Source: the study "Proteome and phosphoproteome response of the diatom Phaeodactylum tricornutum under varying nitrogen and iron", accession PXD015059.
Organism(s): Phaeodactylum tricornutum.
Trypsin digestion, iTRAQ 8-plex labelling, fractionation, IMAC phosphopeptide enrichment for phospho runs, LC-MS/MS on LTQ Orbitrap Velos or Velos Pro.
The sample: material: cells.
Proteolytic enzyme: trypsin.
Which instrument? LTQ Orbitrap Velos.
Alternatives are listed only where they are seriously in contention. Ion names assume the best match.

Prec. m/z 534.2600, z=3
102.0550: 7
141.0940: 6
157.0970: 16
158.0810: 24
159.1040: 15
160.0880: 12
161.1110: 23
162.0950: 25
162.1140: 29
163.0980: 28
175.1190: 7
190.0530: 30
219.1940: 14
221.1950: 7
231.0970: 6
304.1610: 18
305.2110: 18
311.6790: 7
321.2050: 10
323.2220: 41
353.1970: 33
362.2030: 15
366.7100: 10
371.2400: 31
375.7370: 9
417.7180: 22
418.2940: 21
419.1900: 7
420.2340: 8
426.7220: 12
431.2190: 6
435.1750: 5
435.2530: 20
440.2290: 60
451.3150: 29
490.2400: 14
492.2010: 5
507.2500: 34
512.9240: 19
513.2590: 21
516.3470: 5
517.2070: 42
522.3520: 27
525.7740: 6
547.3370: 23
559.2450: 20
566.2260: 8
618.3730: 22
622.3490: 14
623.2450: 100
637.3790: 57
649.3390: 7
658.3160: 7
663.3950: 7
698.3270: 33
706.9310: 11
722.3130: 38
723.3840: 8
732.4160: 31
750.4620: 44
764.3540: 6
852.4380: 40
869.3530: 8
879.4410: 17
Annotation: 175.1190 [y1+], 304.1610 [y2+], 419.1900 [y3+], 566.2260 [y4+], 623.2450 [y5+], 722.3130 [y6+], 869.3530 [y7+], 435.1750 [y7++], 492.2010 [y8++], 418.2940 [b1+], 547.3370 [b2+], 618.3730 [b3+], 732.4160 [b4+], 879.4410 [b5+], 559.2450 [y5-CH4SO+], 658.3160 [y6-CH4SO+], 512.9240 [prec-CH4SO+++], 102.0550 [imm(E)], 305.2110 [whole tag], 513.2590 [prec-CH4SO+++ isotope]
What it could be:
1) [+304.2054]-IEANM[+15.9949]VGM[+15.9949]DER [very high]
Modifications: an iTRAQ 8-plex tag on the N-terminus, oxidation on M5 and oxidation on M8
Formula: C57[13C]7H109N18[15N]O24S2
Theoretical neutral mass: 1599.7539 Da
Mass error: +2.6 ppm
Share of listed intensity explained: 31%
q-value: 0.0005
Organism: Phaeodactylum tricornutum